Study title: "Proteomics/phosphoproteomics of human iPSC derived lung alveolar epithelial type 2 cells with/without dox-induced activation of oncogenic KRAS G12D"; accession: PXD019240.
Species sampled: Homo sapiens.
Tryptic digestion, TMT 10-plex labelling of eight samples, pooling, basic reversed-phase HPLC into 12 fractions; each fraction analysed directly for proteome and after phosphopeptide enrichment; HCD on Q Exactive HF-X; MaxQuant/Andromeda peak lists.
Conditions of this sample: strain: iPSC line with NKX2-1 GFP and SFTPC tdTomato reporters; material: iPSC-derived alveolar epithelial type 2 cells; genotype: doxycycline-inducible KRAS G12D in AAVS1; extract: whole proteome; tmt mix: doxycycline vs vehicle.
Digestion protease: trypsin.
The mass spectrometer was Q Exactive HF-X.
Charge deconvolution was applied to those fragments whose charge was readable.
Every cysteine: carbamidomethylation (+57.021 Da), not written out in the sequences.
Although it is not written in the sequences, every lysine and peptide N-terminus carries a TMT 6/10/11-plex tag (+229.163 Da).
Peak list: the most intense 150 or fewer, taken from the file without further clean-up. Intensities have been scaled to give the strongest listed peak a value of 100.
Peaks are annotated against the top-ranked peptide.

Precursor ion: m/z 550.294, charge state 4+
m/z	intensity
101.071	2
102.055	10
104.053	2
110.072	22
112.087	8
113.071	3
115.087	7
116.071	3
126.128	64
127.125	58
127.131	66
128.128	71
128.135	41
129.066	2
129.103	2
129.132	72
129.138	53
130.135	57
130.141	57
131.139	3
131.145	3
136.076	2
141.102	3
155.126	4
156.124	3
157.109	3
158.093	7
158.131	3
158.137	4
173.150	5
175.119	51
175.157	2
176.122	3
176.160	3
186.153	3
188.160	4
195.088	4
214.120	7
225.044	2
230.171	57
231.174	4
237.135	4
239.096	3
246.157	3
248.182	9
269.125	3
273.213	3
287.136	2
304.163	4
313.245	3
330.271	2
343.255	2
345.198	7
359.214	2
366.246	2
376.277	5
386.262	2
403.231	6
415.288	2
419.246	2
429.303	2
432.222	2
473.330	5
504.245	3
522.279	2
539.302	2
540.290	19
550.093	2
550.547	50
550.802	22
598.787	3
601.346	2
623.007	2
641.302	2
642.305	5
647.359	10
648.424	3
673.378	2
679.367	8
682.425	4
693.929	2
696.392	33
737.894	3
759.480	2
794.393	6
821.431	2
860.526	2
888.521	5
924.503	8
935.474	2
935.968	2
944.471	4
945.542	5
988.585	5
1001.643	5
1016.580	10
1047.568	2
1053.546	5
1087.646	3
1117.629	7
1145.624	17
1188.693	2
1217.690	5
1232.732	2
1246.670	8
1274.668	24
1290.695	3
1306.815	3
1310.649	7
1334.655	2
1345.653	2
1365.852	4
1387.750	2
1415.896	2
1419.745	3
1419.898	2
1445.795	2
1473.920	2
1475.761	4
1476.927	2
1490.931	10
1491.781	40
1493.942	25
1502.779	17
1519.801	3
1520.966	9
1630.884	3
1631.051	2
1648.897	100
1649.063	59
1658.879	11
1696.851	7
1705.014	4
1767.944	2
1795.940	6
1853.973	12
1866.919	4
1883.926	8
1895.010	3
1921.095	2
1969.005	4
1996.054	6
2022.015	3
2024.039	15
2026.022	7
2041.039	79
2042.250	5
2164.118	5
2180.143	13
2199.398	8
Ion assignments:
175.12  y1
304.16  y2
403.23  y3
540.29  y4
696.39  y5
924.50  y7
1053.55  y8
1310.65  y11
1853.97  y14
345.20  b1
759.48  b3
888.52  b4
945.54  b5
1016.58  b6
1145.62  b7
1274.67  b8
1387.75  b9
1502.78  b10
1658.88  b11
1795.94  b12
1895.01  b13
2024.04  b14
157.11  y1-H2O
158.09  y1-NH3
287.14  y2-NH3
522.28  y4-H2O
679.37  y5-NH3
794.39  y6-NH3
821.43  b11-NH3²⁺
860.53  a4
988.59  a6
1117.63  a7
1246.67  a8
1630.88  a11
1767.94  a12
1996.05  a14
102.06  imm E
110.07  imm H
112.09  imm R-NH3
230.17  cleaved tag
126.13  reporter
127.13  reporter
127.13  reporter
128.13  reporter
128.14  reporter
129.13  reporter
129.14  reporter
130.14  reporter
130.14  reporter
131.14  reporter
131.15  reporter
176.12  y1+i
231.17  cleaved tag+i
Match: DGKEGAEEIDRHVER
Confidence: 0.99
Modifications: only the fixed ones; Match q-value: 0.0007; Taxon: Homo sapiens